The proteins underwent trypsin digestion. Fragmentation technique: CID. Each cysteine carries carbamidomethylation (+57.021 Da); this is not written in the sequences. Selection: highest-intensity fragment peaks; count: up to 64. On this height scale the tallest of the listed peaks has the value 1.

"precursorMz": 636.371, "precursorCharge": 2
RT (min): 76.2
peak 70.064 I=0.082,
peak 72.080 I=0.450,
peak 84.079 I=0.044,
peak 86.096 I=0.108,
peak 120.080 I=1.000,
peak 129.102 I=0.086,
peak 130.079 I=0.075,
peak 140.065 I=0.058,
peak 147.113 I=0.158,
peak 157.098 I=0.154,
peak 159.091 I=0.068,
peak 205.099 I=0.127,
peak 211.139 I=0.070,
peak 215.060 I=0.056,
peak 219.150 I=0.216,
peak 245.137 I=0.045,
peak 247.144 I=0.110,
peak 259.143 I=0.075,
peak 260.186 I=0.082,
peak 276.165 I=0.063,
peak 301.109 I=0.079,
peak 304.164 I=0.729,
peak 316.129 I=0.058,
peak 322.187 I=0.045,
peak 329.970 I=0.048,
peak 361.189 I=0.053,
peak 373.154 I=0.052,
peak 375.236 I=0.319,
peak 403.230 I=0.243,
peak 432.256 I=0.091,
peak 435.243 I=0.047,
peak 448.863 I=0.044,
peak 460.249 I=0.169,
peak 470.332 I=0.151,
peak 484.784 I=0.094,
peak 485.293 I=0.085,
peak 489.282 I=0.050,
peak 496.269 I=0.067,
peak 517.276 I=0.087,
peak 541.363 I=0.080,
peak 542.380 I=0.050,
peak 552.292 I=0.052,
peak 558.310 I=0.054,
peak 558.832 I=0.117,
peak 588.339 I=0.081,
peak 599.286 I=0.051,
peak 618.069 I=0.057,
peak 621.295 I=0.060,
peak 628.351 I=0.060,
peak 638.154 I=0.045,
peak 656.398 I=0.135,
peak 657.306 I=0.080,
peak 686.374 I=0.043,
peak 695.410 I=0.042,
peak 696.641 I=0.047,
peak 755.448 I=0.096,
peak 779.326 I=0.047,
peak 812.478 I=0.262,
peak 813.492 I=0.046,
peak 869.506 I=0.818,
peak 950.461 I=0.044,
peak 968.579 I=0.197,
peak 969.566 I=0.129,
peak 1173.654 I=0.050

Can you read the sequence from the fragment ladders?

The neutral mass is 1270.727 Da for the 2+ precursor at m/z 636.371.

Series: y; read from: C-terminus; start: water plus a proton (19.018):
y1 147.113: +128.095 = K
y(n) 470.332: +323.219 = a gap, left open
y(n) 541.363: +71.031 = A
y(n) 656.398: +115.035 = D
y(n) 812.478: +156.080 = a gap that may be G + V (this step gives no order)
y(n) 869.506: +57.028 = G
y(n) 968.579: +99.073 = V
Remainder from the last y ion to MH+: 303.16 = a gap that may be F + R, or M(+15.99) + R (this step gives no order)

Reading the b ions from the N-terminus, with a proton (1.007) as the start:
b(n) 157.098: +156.091 = a gap that may be R, or G + V (this step gives no order)
b(n) 304.164: +147.066 = F
b(n) 403.230: +99.066 = V
b(n) 460.249: +57.019 = G
b(n) 517.276: +57.027 = G

From b 517.276, y 656.398 and the neutral mass: 99.07 = V

These steps get as far as <gap 156.091>FVGGVDA<gap 323.219>K, leaving the gaps open.

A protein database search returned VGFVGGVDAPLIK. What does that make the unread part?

- VG: calculated 156.090, observed 156.091
- PLI: calculated 323.221, observed 323.219
The whole peptide comes to 1270.729 Da, against 1270.727 measured.

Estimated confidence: 99%
Fragment matches:
immonium F 120.080
y9 869.506
b3 304.164
immonium V 72.080
a4 375.236
y8 812.478
b4 403.230
int(FV-CO) 219.150
y10 968.579
b5 460.249
y1 147.113
b2 157.098
y4 470.332
y6 656.398
int(FV) 247.144
immonium L/I 86.096
y10++ 484.784
a5 432.256
b6 517.276
a2 129.102
immonium P 70.064
y5 541.363
a6 489.282